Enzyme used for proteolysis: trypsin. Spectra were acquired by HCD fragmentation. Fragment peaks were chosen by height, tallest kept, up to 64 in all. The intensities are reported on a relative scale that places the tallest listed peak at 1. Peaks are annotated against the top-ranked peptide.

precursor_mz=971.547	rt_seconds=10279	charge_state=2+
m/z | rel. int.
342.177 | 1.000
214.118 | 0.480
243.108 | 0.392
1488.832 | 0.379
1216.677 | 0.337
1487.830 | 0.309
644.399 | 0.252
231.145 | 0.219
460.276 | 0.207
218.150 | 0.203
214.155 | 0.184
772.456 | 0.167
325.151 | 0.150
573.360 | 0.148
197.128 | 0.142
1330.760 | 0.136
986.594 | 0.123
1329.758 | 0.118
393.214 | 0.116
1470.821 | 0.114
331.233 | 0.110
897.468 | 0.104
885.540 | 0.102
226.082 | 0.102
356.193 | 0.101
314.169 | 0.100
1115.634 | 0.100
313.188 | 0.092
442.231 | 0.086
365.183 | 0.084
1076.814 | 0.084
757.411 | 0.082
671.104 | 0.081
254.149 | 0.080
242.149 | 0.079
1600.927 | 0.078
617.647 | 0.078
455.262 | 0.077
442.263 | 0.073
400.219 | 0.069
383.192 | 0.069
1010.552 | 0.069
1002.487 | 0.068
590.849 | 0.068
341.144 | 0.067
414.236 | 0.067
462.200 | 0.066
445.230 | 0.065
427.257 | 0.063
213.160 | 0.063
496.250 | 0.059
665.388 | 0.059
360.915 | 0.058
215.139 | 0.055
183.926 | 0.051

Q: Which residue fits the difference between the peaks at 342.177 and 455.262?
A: The distance between the peaks is 113.085, which fits the residue mass of leucine or isoleucine (L/I), 113.084.

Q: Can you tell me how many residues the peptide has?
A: Its length is 18 residues.

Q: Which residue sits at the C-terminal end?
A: K, that is, lysine.

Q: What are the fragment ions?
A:
- y2 +AK, 218.150
- y3 +L, 331.233
- y4 +E, 460.276
- y5 +I, 573.360
- y6 +A, 644.399
- y7 +Q, 772.456
- y8 +L, 885.540
- y9 +T, 986.594
- y10 +E, 1115.634
- y11 +T, 1216.677
- y12 +L, 1329.758
- y12(2+), 665.388
- y14 +GT, 1487.830
- y15 +I, 1600.927
- b2 +VN, 214.118
- b3 +Q, 342.177
- b4 +I, 455.262
- y4-H2O, 442.263
- b3-NH3, 325.151
- internal TL-H2O, 197.128
- internal QI-CO, 214.155
- internal TL, 215.139
- internal QI, 242.149
- internal NQ, 243.108
- internal LQA, 313.188
- internal AIE, 314.169
- internal NQI, 356.193
- internal QIGT, 400.219
- internal TLQA, 414.236
- internal AIEL, 427.257
- internal QAIE, 442.231
- internal TLTE, 445.230
- y12 13C, 1330.760
- y14 13C, 1488.832

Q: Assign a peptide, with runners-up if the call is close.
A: VNQIGTLTETLQAIELAK
Probability: 99%
Alternatives: nothing close

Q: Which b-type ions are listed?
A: b2, b3 and b4.

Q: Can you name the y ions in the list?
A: y2, y3, y4, y5, y6, y7, y8, y9, y10, y11, y12, y14 and y15.